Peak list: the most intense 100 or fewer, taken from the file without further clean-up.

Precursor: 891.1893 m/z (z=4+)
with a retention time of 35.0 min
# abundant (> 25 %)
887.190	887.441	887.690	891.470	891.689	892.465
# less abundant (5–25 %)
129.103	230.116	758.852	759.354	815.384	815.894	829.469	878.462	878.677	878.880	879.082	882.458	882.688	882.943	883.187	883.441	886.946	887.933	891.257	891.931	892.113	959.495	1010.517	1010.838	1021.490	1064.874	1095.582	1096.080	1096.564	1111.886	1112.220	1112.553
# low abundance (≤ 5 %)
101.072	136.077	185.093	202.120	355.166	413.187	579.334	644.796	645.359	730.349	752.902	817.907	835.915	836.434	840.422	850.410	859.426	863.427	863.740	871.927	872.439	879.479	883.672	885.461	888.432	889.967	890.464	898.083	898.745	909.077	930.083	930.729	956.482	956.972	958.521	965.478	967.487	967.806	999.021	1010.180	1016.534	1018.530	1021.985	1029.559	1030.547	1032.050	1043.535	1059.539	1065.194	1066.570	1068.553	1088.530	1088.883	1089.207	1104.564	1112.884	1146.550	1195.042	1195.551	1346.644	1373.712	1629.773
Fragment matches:
y6: 645.359
y8: 829.469
y9: 958.521
y10: 1029.559
y11^2+: 579.334
y13: 1373.712
y31^4+: 863.427
b4: 355.166
b12^2+: 644.796
b14^2+: 758.852
b15: 1629.773
b15^2+: 815.384
b17^2+: 956.972
b18^2+: 1021.490
a2: 185.093
Q immonium: 101.072
Y immonium: 136.077
b14^2+ iso1: 759.354
b18^2+ iso1: 1021.985
Ranked matches:
- [-17.0265]-QTAAYGHFGRTDLDLPWEM[+15.9949]TDKAEALKEQAGL (confidence 90%)
Modified residues: cyclisation to pyroglutamate on the N-terminus and oxidation on M19
Formula: C157H237N41O52S
Monoisotopic mass: 3560.6882 Da
Error: +11.2 ppm
Intensity explained: 10%
Protein match: S-adenosylmethionine synthase (metK, A0A8S0X6W3)
Neutral mass: 3560.728 Da

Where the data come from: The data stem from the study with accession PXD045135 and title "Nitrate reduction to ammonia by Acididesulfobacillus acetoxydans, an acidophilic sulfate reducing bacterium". The material is from Acididesulfobacillus acetoxydans. Sample conditions: strain: DSM 29876; material: cells; medium: anoxic basal medium with glycerol and yeast extract; time: mid-exponential phase; treatment: sulfate as electron acceptor (20 mM sulfate). enzyme=trypsin. MS/MS on Orbitrap Exploris 480, fragmentation by HCD.